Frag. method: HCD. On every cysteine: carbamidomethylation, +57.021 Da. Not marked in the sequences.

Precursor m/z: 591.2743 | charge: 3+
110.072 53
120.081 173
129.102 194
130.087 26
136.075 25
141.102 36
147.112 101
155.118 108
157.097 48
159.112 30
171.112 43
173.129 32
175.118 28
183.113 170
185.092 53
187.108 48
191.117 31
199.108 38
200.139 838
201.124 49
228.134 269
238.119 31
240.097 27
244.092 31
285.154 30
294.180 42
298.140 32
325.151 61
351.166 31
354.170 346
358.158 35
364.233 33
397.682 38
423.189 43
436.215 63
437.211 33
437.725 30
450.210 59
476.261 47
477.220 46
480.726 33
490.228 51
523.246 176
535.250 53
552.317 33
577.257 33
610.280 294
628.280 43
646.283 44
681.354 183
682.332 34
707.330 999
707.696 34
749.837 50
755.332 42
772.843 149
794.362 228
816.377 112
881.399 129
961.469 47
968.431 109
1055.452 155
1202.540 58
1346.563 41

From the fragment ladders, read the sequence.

Neutral precursor mass: 1770.801 Da, from m/z 591.2743 at charge 3+.

Stepping through the y ions from the C-terminus, beginning from water plus a proton (19.018):
y1 175.118: +156.100 = R
y? 436.215: +261.097 = a gap consistent with C(+57.02) + T, or F + N, or M(+15.99) + N
y? 523.246: +87.031 = S
y? 610.280: +87.034 = S
y? 707.330: +97.050 = P
y? 794.362: +87.032 = S
y? 881.399: +87.037 = S
y? 968.431: +87.032 = S
y? 1055.452: +87.021 = S
y? 1202.540: +147.088 = F
Spacing between the final y ion and MH+: 569.27 = a gap (residues unknown)

Partial sequence: <569.27>FSSSSPSS<261.097>R.

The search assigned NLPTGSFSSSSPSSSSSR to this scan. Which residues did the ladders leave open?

Gap 569.27 -> NLPTGS (569.281)
Gap 261.097 -> SSS (261.096)
Its calculated mass is 1770.802 Da, and the precursor gives 1770.801.

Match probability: 99%
Labelled peaks:
ion	m/z
imm(F)	120.081
int SP-CO	157.097
int PT-CO	171.112
y1	175.118
int SP	185.092
int PT	199.108
a2	200.139
b2	228.134
y7++	354.170
y8++	397.682
y4	436.215
int PTGSF	490.228
y5	523.246
int PTGSFS	577.257
y6	610.280
y7	707.330
y16++	772.843
y8	794.362
y9	881.399
y10	968.431
y11	1055.452
y12	1202.540
y14	1346.563